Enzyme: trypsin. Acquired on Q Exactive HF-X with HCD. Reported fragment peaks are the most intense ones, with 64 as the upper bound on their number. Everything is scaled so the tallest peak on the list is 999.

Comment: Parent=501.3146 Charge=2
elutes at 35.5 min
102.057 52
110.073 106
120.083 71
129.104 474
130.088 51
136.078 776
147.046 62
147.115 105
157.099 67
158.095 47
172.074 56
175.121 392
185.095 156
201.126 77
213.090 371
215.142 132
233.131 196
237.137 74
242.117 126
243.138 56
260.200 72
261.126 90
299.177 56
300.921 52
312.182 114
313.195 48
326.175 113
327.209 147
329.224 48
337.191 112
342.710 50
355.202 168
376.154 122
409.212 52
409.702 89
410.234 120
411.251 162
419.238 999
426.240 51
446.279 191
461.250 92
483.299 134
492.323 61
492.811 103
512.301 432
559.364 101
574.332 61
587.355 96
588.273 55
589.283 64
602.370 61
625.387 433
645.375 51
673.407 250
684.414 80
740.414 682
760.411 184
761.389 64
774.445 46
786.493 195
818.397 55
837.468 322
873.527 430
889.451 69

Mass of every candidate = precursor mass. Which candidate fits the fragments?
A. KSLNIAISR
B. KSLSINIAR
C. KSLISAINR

A
The b and y ions that match come to 7 for A, 5 for B and 5 for C.

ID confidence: 0.99
Peak identities: 158.095 y1-NH3, 175.121 y1, 329.224 b3, 426.240 b4-NH3, 446.279 y4, 559.364 y5, 673.407 y6, 786.493 y7, 873.527 y8
Further peaks fit a co-eluting peptide: YPDLTVHR (2+, m/z 500.77): 261.126 b2, 312.182 y2, 376.154 b3, 411.251 y3, 512.301 y4, 625.387 y5, 740.414 y6, 837.468 y7